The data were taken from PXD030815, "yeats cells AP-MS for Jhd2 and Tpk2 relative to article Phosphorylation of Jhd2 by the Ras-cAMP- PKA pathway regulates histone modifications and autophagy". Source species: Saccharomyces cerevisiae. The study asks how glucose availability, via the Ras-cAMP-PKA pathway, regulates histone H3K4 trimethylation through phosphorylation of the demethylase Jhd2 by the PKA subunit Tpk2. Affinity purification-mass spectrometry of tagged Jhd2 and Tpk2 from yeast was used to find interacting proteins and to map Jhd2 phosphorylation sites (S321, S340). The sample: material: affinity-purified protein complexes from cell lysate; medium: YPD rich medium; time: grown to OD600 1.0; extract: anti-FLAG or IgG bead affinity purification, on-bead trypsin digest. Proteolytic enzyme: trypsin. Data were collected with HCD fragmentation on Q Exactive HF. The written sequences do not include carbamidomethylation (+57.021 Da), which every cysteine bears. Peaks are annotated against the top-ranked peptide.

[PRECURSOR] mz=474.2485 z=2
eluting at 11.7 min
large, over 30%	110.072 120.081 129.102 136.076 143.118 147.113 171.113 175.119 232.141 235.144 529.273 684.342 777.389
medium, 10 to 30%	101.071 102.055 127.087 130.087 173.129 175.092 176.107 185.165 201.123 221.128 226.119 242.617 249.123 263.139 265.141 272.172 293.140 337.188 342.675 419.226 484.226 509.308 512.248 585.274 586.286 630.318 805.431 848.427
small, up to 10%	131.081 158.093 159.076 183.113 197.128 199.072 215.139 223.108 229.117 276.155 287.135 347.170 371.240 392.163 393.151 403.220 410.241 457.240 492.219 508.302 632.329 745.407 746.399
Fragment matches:
mz,ion
175.119,y_1+
529.273,y_4+
265.141,y_4++
630.318,y_5+
777.389,y_6+
848.427,y_7+
171.113,b_2+
419.226,b_4+
158.093,y_1-NH3+
287.135,y_2-NH3+
512.248,y_4-NH3+
143.118,a_2+
101.071,Q immonium
102.055,E immonium
120.081,F immonium
Proposed peptide: VAFTPQER
Probability correct: 0.99
Competing matches: nothing close
Matched intensity: 37%
Backbone bonds with an ion: 5 of 7
Taxon: Saccharomyces cerevisiae